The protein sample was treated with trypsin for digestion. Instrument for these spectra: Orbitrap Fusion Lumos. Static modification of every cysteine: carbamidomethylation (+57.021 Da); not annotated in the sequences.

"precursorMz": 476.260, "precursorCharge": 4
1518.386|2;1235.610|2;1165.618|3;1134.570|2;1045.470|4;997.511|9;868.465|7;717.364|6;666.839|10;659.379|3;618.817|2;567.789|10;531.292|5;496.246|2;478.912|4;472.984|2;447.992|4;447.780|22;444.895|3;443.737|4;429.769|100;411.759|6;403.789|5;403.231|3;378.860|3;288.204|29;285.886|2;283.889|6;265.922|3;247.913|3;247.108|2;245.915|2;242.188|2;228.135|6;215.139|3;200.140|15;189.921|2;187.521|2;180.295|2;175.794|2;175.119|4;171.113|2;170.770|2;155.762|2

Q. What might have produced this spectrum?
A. {"IKNITPTHESIHQDIR": 0.99}

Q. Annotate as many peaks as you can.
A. y2 at 288.204 | y11++ at 666.839 | y9++ at 567.789 | y8 at 997.511 | y7 at 868.465 | y12++ at 717.364 | y4 at 531.292 | y15++++ at 447.992 | y1 at 175.119 | y11+++ at 444.895 | y3 at 403.231 | y9+++ at 378.860 | y10 at 1235.610 | y9 at 1134.570 | b2 at 242.188